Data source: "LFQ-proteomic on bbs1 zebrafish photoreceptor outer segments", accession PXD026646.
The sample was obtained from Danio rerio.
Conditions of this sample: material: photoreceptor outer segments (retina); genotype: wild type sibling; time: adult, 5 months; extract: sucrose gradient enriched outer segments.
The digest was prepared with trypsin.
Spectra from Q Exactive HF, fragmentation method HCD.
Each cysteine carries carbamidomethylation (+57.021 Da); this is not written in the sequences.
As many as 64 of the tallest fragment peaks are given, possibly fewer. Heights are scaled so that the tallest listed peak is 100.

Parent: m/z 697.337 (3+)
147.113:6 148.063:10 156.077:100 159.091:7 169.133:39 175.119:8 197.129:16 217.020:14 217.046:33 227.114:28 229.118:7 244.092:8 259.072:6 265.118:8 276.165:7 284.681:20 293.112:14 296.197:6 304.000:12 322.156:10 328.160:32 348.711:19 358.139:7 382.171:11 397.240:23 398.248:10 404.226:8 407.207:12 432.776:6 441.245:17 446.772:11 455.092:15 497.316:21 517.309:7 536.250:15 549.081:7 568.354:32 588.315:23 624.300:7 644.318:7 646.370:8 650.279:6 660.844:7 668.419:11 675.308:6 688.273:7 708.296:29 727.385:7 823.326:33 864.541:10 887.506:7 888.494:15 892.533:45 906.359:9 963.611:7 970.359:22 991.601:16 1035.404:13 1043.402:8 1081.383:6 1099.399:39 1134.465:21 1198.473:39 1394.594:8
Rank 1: RIQVAQPVVEM[Oxidation]DGDEMTR (confident)
Elemental formula: C85H144N26O31S2; Calculated mass: 2088.9932 Da; Intensity explained: 53%; Bonds covered: 14 of 17; Source protein: Isocitrate dehydrogenase [NADP] (idh2, Q7ZUP6); Location: 41-58; Neutral mass: 2088.989 Da; Residues whose order the peaks leave open: R1-Q3, G13-D14
Marked peaks:
892.533,b8
1099.399,y9
169.133,internal PV-CO
1198.473,y10
823.326,y7
568.354,b5
708.296,y6
397.240,b7++
970.359,y8
497.316,b4
1134.465,y10-CH4SO
284.681,b5++
348.711,b6++
197.129,internal PV
991.601,b9
536.250,y4
1035.404,y9-CH4SO
407.207,y3
446.772,b8++
398.248,b3
864.541,a8
906.359,y8-CH4SO
1394.594,y12
175.119,y1
276.165,y2
963.611,a9
229.118,internal VE
1081.383,y9-H2O
296.197,internal PVV